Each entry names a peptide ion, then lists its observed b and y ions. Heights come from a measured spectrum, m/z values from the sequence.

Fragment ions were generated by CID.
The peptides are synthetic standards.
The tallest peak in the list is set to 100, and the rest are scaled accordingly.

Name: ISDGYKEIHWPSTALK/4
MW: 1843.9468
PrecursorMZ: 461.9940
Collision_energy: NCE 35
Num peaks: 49
147.113 3 y1
166.121 1 y3^2
201.123 9 b2
260.160 4 y5^2
260.197 4 y2
308.687 19 y6^2
316.150 7 b3
331.234 3 y3
332.669 3 b6^2
348.510 6 b9^3
351.534 2 y9^3
373.172 4 b4
394.549 9 y10^3
397.190 4 b7^2
401.727 15 y7^2
410.536 26 b10^3
432.282 7 y4
437.247 8 y11^3
453.732 35 b8^2
470.256 4 y8^2
491.601 3 y12^3
510.609 35 y13^3
519.314 5 y5
522.261 51 b9^2
526.798 22 y9^2
529.260 6 b14^3
536.235 6 b5
548.951 100 y14^3
566.954 6 b15^3
591.319 13 y10^2
615.301 9 b10^2
616.366 60 y6
655.367 4 y11^2
663.828 5 b11^2
664.330 4 b6
707.344 2 b12^2
736.898 1 y12^2
757.867 1 b13^2
765.409 4 y13^2
793.373 20 b7
793.386 20 b14^2
802.446 7 y7
822.923 1 y14^2
849.928 1 b15^2
866.439 1 y15^2
906.457 2 b8
939.505 1 y8
1043.516 1 b9
1229.595 1 b10

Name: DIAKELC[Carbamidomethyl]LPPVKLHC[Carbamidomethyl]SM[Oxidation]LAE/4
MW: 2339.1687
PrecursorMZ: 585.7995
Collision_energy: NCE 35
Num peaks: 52
219.098 4 y2
229.118 12 b2
279.150 1 b5^2
300.155 4 b3
332.182 1 y3
415.707 6 b7^2
428.250 3 b4
432.173 1 y7^2
455.592 5 b12^3
466.569 10 y12^3
472.250 22 b8^2
479.217 7 y4
488.715 4 y8^2
493.286 3 b13^3
504.263 5 y13^3
520.776 18 b9^2
552.762 10 y9^2
557.293 42 b5
557.607 42 y14^3
569.302 8 b10^2
592.316 3 b15^3
602.297 4 y10^2
621.327 4 b16^3
638.316 5 y16^3
650.823 12 y11^2
670.339 35 b17^3
670.377 35 b6
681.014 8 y17^3
682.884 10 b12^2
699.349 100 y12^2
708.033 42 b18^3
726.280 12 y6
739.426 13 b13^2
742.388 10 y19^3
755.891 26 y13^2
807.955 3 b14^2
830.408 15 b7
863.339 1 y7
887.971 1 b15^2
892.449 1 y15^2
931.487 1 b16^2
943.492 25 b8
976.423 1 y8
1021.018 1 y17^2
1040.544 1 b9
1056.536 1 y18^2
1061.547 1 b18^2
1104.518 1 y9
1137.597 1 b10
1203.586 1 y10
1236.666 1 b11
1477.845 1 b13

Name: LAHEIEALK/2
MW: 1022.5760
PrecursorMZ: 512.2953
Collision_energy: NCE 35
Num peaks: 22
147.113 1 y1
185.128 1 b2
260.197 1 y2
282.661 1 b5^2
287.184 1 y5^2
322.187 5 b3
331.234 4 y3
347.182 1 b6^2
382.701 1 b7^2
420.235 100 y7^2
439.243 1 b8^2
451.230 3 b4
455.753 14 y8^2
460.277 3 y4
564.314 2 b5
573.361 7 y5
693.357 5 b6
702.403 15 y6
764.394 3 b7
839.462 6 y7
877.478 5 b8
910.499 1 y8

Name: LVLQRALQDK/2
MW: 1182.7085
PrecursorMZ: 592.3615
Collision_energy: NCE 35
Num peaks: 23
213.160 19 b2
262.140 30 y2
326.244 3 b3
341.224 1 b6^2
365.714 1 y6^2
390.198 17 y3
429.743 4 y7^2
454.302 3 b4
461.795 1 b8^2
486.285 100 y8^2
503.282 13 y4
519.309 5 b9^2
535.819 36 y9^2
574.320 47 y5
610.404 21 b5
681.441 16 b6
730.421 20 y6
794.525 71 b7
858.479 20 y7
922.583 86 b8
971.563 56 y8
1037.610 77 b9
1070.632 1 y9

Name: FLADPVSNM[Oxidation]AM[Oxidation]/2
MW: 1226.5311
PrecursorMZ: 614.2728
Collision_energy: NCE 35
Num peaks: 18
237.090 7 y2
261.160 25 b2
332.197 18 b3
384.126 8 y3
447.224 68 b4
498.169 35 y4
544.277 5 b5
585.201 100 y5
643.345 97 b6
684.269 4 y6
730.377 31 b7
781.322 80 y7
844.420 7 b8
896.349 33 y8
967.386 6 y9
991.455 11 b9
1062.492 34 b10
1080.470 1 y10

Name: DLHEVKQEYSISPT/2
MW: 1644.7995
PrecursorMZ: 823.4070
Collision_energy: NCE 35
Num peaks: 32
304.150 30 y3
366.177 8 b3
417.234 2 y4
425.725 1 b7^2
490.246 1 b8^2
495.220 17 b4
504.266 6 y5
571.777 5 b9^2
576.301 1 y10^2
594.288 31 b5
615.293 11 b10^2
640.822 6 y11^2
667.330 10 y6
671.836 18 b11^2
709.352 37 y12^2
715.352 65 b12^2
722.383 7 b6
763.878 46 b13^2
765.894 35 y13^2
796.372 4 y7
850.442 5 b7
924.431 6 y8
979.484 19 b8
1052.526 22 y9
1142.548 37 b9
1151.594 14 y10
1229.580 13 b10
1280.637 13 y11
1342.664 97 b11
1417.696 1 y12
1429.696 100 b12
1530.780 1 y13

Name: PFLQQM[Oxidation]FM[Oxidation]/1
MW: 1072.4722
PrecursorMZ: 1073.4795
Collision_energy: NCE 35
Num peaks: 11
313.122 7 y2
358.213 7 b3
460.157 9 y3
486.271 29 b4
588.216 30 y4
614.330 54 b5
716.274 19 y5
761.365 47 b6
829.358 30 y6
908.433 100 b7
976.427 4 y7